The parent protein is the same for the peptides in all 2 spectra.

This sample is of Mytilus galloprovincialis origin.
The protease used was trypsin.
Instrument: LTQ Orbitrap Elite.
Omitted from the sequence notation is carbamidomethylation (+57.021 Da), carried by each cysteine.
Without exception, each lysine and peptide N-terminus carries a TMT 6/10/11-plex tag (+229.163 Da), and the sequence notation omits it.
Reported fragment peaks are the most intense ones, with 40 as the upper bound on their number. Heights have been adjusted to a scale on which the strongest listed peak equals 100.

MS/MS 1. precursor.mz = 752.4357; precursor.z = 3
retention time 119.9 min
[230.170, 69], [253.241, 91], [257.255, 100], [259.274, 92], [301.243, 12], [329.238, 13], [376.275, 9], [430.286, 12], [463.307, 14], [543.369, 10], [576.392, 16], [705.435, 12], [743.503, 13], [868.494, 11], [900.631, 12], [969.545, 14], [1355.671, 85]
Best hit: VTLKPCETYELSK, high
Matched peaks:
376.275: y1
463.307: y2
576.392: y3
705.435: y4
868.494: y5
969.545: y6
1355.671: y9
329.238: b1
430.286: b2
543.369: b3
900.631: b4
301.243: a1
230.170: tag ion

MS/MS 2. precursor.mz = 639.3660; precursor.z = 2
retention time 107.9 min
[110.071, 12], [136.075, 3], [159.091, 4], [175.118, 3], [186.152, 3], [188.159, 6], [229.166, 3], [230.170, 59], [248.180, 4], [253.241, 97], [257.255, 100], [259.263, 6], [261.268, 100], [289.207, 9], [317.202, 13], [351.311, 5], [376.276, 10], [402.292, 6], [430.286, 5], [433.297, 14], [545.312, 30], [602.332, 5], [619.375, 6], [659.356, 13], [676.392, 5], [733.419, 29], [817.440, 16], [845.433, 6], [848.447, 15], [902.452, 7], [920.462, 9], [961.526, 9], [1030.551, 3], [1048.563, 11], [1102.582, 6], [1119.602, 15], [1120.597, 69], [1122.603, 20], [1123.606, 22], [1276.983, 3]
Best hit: SLDGGWGK, high
Matched peaks:
376.276: y1
433.297: y2
619.375: y3
676.392: y4
733.419: y5
848.447: y6
961.526: y7
317.202: b1
430.286: b2
545.312: b3
602.332: b4
659.356: b5
845.433: b6
902.452: b7
289.207: a1
402.292: a2
817.440: a6
159.091: imm. W
230.170: tag ion

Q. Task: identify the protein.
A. Dynein heavy chain tail domain-containing protein (MGAL_10B018275, A0A8B6FLH4).

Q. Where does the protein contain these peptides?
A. SLDGGWGK (209-216), VTLKPCETYELSK (251-263).

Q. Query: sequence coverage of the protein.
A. 21 of the 420 residues, or 5%.